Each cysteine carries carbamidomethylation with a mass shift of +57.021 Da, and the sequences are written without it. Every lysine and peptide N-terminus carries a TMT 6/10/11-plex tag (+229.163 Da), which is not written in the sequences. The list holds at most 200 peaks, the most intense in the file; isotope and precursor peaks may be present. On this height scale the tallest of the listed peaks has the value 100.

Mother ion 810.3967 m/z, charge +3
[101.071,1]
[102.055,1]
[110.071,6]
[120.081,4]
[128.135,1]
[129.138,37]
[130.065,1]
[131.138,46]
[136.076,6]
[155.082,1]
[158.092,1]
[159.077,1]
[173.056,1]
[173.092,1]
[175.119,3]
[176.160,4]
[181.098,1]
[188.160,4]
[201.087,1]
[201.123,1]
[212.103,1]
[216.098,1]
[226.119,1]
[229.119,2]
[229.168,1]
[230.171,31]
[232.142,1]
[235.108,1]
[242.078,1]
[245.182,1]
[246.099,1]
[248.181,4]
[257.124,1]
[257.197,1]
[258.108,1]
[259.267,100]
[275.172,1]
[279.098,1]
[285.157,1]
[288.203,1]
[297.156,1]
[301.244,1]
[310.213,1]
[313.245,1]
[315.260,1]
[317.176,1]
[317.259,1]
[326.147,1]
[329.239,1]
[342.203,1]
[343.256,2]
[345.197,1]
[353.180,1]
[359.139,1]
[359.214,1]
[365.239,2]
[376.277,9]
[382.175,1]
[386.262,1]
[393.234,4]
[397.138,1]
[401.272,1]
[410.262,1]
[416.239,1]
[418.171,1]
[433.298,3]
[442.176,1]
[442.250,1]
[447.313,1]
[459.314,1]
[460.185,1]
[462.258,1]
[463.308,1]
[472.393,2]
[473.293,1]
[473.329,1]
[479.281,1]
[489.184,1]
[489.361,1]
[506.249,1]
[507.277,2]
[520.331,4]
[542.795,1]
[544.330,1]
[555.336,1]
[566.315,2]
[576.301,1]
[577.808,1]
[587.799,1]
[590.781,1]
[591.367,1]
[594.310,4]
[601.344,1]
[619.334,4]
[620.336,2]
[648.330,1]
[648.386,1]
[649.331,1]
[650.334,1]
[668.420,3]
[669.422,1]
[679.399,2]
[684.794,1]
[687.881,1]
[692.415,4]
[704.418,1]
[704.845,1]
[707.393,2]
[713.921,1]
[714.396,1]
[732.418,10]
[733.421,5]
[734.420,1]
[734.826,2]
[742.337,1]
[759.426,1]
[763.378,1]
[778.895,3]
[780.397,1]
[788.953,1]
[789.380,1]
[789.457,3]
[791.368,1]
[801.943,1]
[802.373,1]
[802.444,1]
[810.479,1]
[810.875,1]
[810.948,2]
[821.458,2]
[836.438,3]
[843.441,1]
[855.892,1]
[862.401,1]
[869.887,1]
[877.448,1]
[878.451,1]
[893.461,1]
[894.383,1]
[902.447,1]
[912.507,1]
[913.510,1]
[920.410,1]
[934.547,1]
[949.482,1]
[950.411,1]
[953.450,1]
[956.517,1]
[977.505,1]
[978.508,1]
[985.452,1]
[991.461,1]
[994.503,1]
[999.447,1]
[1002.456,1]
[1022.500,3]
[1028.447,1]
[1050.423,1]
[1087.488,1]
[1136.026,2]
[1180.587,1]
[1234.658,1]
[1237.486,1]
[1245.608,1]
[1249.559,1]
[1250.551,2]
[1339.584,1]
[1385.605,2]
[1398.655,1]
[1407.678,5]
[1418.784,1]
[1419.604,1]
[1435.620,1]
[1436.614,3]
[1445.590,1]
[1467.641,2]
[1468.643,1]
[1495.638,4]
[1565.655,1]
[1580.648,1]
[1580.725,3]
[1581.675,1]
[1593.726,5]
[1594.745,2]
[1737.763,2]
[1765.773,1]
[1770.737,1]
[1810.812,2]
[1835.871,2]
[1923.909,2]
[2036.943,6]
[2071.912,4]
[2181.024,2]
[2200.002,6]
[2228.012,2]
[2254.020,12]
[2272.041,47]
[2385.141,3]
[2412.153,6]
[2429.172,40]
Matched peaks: nothing assigned
Leading candidate: not identified
Measured neutral mass: 2428.168 Da

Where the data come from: The sample was taken from Bacillus subtilis PY79. Recorded for this sample: strain: PY79; material: mature spores; extract: high pH reversed-phase peptide fraction; fraction: 2. Proteins were subjected to digestion with trypsin. The mass spectrometer used for acquisition was Orbitrap Fusion.